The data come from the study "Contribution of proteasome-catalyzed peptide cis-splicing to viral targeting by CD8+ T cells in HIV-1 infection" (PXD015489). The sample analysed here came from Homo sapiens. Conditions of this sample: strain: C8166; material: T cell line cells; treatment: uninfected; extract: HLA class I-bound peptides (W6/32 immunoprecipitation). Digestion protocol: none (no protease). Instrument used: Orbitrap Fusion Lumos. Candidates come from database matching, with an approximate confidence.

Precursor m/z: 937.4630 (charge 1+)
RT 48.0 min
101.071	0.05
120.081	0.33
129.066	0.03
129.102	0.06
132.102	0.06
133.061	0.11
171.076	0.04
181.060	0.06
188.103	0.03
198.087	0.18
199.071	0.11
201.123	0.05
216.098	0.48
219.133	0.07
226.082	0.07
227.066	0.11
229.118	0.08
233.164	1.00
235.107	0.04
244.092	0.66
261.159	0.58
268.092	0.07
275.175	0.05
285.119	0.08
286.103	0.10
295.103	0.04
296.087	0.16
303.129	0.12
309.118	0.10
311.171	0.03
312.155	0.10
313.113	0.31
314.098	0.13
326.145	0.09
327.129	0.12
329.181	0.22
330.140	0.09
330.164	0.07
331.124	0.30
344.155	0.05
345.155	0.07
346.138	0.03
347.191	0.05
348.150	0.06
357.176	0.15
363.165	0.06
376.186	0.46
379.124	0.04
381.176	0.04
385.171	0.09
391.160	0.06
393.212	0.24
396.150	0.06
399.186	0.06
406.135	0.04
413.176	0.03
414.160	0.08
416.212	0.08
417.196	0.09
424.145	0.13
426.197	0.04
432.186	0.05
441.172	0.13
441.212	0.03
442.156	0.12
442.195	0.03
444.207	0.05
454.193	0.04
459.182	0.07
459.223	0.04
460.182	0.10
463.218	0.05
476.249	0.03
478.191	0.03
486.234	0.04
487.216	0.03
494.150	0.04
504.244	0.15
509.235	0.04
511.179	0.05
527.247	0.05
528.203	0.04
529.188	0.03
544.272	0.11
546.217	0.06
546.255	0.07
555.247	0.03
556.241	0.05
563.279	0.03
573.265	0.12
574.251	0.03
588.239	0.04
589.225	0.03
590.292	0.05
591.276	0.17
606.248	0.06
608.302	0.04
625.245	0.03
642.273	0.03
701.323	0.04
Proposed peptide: FIDQSQSL - 99%
Molecular formula: C41H64N10O15
Theoretical neutral mass: 936.4553 Da
Precursor mass error: +0.5 ppm
Share of listed intensity explained: 47%
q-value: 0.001
Neutral mass: 936.456 Da
Order not fixed by the main ion series: F1-I2
Fragment matches:
101.071: Imm-Q
120.081: Imm-F
132.102: y1
201.123: y2-18
219.133: y2
233.164: a2
261.159: b2
285.119: int SQS-18
303.129: int SQS
313.113: int DQS-18
326.145: int QSQ-18
329.181: y3-18
331.124: int DQS
344.155: int QSQ
347.191: y3
357.176: int IDQ
376.186: b3
416.212: y4-18
417.196: y4-17
444.207: int IDQS
459.182: int DQSQ
476.249: a4
486.234: b4-18
487.216: b4-17
504.244: b4
544.272: y5-18
563.279: a5
573.265: b5-18
574.251: b5-17
591.276: b5
701.323: b6-18